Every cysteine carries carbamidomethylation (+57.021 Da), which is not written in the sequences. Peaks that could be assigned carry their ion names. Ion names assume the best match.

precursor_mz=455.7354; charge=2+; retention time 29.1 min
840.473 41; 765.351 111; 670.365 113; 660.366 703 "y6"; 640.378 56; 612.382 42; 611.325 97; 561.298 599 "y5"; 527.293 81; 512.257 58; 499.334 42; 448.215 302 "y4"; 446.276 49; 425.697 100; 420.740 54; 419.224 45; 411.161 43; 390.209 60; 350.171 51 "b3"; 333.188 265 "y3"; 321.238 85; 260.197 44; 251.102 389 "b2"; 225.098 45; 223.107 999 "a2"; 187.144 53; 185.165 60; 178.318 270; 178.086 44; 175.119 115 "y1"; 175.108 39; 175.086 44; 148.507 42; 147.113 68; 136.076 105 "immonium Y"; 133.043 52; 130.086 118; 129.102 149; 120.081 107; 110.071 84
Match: SYVLDASR - 99%
Modifications: none
Molecular formula: C39H63N11O14
Theoretical neutral mass: 909.4556 Da
Precursor mass error: +0.7 ppm
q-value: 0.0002
Order not fixed by the main ion series: S1-Y2, A6-S7

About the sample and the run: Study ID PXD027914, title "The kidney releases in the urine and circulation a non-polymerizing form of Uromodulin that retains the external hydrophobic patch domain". Sample details: organism: Homo sapiens; method: Orbitrap Fusion Lumos, trypsin digest, EThcD. The protease here was trypsin. These are HCD spectra.